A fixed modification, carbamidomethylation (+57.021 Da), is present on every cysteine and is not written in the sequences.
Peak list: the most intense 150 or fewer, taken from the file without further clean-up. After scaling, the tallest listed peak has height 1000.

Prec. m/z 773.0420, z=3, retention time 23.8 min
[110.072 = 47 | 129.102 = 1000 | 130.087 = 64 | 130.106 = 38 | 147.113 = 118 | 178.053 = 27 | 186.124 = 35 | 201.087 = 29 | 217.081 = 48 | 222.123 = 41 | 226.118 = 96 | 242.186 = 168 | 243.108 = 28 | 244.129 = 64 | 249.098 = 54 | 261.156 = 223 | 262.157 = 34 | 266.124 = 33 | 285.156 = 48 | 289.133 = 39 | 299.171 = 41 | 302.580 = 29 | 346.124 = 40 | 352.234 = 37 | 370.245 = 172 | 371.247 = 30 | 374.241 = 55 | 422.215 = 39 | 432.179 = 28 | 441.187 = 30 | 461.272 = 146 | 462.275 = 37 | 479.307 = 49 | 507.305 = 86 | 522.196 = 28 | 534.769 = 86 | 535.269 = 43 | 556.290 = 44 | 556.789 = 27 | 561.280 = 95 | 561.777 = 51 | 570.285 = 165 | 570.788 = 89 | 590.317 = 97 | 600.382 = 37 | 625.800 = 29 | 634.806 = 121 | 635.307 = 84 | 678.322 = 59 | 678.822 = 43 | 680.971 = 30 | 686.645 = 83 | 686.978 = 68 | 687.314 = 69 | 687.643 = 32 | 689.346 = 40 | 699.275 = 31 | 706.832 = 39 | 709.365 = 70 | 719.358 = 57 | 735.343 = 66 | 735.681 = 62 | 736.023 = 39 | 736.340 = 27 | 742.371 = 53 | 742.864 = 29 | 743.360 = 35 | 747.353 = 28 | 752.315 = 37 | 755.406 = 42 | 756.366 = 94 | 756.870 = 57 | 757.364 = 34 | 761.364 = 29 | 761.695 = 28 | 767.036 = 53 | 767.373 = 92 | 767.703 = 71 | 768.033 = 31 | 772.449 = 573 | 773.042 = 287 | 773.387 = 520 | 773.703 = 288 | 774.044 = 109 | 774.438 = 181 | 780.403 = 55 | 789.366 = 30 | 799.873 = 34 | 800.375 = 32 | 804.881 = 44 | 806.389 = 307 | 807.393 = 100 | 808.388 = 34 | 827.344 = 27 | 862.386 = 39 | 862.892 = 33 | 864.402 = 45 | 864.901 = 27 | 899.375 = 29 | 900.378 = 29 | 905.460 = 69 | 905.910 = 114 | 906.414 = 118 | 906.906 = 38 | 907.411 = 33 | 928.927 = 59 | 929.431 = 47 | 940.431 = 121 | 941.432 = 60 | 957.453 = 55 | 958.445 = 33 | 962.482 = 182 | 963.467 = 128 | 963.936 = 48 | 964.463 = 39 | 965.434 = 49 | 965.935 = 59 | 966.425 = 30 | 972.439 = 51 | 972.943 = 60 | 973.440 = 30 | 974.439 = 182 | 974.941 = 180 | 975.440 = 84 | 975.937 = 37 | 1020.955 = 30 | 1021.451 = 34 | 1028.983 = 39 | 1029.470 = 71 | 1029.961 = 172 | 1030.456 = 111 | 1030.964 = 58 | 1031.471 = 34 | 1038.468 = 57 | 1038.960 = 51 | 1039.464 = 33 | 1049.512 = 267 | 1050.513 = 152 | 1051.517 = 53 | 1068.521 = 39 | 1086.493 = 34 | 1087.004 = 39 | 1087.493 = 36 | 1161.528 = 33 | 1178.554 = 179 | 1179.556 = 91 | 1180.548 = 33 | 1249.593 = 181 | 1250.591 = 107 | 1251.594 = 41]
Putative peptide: LKQHSDACKAESGVSEESLNK (0.99)
Chemical formula: C94H157N29O37S; Monoisotopic mass: 2316.1016 Da; Backbone bonds with an ion: 20 of 20; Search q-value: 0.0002
Peak annotations:
147.11 y1 +K
261.16 y2 +N
374.24 y3 +L
461.27 y4 +S
590.32 y5 +E
719.36 y6 +E
806.39 y7 +S
905.46 y8 +V
962.48 y9 +G
1049.51 y10 +S
1178.55 y11 +E
1249.59 y12 +A
689.35 y13^2 +K
804.88 y15^2 +AC
862.39 y16^2 +D
905.91 y17^2 +S
974.44 y18^2 +H
1038.47 y19^2 +Q
735.34 y20^3 +K
242.19 b2 +LK
370.25 b3 +Q
507.31 b4 +H
709.37 b6 +SD
780.40 b7 +A
940.43 b8 +C
1068.52 b9 +K
534.77 b9^2
570.29 b10^2 +A
634.81 b11^2 +E
678.32 b12^2 +S
706.83 b13^2 +G
756.37 b14^2 +V
864.40 b16^2 +SE
928.93 b17^2 +E
972.44 b18^2 +S
1028.98 b19^2 +L
129.10 y1-18
130.09 y1-17
244.13 y2-17
789.37 y7-17
1161.53 y11-17
965.43 y18-18^2
1029.47 y19-18^2
1029.96 y19-17^2
352.23 b3-18
561.28 b10-18^2
625.80 b11-18^2
963.94 b18-17^2
479.31 a4
767.04 parent-18^3
767.37 parent-17^3
773.04 parent^3
201.09 internal AE
217.08 internal ES
266.12 internal QH
289.13 internal CK
346.12 internal SEE
110.07 H immonium
130.11 y1-18 13C
262.16 y2 13C
371.25 b3 13C
462.28 y4 13C
535.27 b9^2 13C
561.78 b10-18^2 13C
570.79 b10^2 13C
635.31 b11^2 13C
678.82 b12^2 13C
735.68 y20^3 13C
756.87 b14^2 13C
767.70 parent-17^3 13C
768.03 parent-17^3 13C2
807.39 y7 13C
862.89 y16^2 13C
864.90 b16^2 13C
906.41 y17^2 13C
929.43 b17^2 13C
941.43 b8 13C
965.94 y18-18^2 13C
972.94 b18^2 13C
973.44 b18^2 13C2
974.94 y18^2 13C
975.44 y18^2 13C2
975.94 y18^2 13C3
1030.46 y19-17^2 13C
1030.96 y19-17^2 13C2
1031.47 y19-17^2 13C3
1038.96 y19^2 13C
1039.46 y19^2 13C2
1050.51 y10 13C
1051.52 y10 13C2
1179.56 y11 13C
1250.59 y12 13C
1251.59 y12 13C2

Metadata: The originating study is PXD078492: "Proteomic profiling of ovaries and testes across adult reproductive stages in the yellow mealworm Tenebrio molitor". The material is from Tenebrio molitor. Recorded for this sample: material: ovary; time: 1 days post-eclosion. Digestion of the proteins employed trypsin. For these measurements the instrument was Q Exactive HF and fragmentation was done by HCD.